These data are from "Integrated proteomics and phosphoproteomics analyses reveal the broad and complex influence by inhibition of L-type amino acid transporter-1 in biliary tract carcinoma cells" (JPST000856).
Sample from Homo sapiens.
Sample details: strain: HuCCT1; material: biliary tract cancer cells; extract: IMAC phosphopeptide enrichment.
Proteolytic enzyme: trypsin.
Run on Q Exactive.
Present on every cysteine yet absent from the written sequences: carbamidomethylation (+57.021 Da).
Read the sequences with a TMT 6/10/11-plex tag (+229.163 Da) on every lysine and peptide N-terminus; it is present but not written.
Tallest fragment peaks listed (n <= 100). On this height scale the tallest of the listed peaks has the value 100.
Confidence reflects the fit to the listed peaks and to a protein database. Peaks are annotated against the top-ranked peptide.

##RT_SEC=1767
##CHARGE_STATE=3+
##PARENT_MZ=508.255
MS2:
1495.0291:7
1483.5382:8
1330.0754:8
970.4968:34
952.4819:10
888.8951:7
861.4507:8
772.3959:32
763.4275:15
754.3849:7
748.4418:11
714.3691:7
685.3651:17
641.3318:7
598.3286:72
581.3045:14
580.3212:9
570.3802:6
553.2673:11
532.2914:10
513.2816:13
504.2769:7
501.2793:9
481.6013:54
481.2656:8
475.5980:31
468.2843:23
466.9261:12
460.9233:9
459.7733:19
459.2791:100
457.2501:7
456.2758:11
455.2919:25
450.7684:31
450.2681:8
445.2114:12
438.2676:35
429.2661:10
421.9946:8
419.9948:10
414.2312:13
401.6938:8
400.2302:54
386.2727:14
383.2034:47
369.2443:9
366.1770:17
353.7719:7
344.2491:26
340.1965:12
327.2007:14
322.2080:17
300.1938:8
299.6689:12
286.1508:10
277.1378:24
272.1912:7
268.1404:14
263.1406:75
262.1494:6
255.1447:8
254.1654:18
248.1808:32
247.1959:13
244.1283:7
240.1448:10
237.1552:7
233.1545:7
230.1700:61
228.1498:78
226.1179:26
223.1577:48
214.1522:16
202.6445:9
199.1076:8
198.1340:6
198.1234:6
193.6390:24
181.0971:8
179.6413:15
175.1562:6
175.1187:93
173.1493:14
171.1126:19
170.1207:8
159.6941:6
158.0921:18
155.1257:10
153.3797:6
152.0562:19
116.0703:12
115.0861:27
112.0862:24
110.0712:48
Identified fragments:
mz,ion
175.1187,y1+
400.2302,y3+
501.2793,y4+
598.3286,y5+
299.6689,y5++
685.3651,y6+
772.3959,y7+
970.4968,y9+
386.2727,b1+
193.6390,b1++
553.2673,b2+
277.1378,b2++
158.0921,y1-NH3+
286.1508,y2-NH3+
383.2034,y3-NH3+
580.3212,y5-H2O+
581.3045,y5-NH3+
754.3849,y7-H2O+
952.4819,y9-H2O+
455.2919,b2-H3PO4+
228.1498,b2-H3PO4++
327.2007,b4-H3PO4++
414.2312,b6-H3PO4++
513.2816,b8-H3PO4++
475.5980,precursor-H3PO4+++
112.0862,immonium R-NH3
230.1700,tag ion
Candidates, best first: {"RS[Phospho]PTSSPTPQR": 0.90}
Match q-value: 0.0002 | Protein: Dynamin-1 (DNM1, Q05193) | Position in protein: 773-783 | Taxon: Homo sapiens